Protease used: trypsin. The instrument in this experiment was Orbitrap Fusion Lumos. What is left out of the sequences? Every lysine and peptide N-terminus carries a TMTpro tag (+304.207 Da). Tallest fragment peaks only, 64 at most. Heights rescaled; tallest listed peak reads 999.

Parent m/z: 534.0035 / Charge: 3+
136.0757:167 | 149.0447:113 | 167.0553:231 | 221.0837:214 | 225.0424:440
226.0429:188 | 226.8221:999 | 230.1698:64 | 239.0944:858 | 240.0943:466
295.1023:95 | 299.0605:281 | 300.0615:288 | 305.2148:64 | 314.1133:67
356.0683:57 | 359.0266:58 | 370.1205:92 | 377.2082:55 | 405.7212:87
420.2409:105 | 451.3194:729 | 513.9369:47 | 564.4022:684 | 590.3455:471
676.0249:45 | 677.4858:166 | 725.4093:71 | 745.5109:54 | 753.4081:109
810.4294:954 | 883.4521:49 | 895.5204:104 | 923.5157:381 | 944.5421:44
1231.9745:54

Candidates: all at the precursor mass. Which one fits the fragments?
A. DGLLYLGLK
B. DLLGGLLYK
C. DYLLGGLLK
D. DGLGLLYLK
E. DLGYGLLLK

The answer is E, DLGYGLLLK. b and y ions with a match: 4 for A, 2 for B, 5 for C, 4 for D and 8 for E.

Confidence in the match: 99%
Peaks accounted for:
* 451.3194 = y1+ +K
* 564.4022 = y2+ +L
* 677.4858 = y3+ +L
* 420.2409 = b1+ +D
* 590.3455 = b3+ +LG
* 753.4081 = b4+ +Y
* 810.4294 = b5+ +G
* 923.5157 = b6+ +L
* 725.4093 = a4+
* 895.5204 = a6+
* 136.0757 = Imm-Y
* 305.2148 = tag ion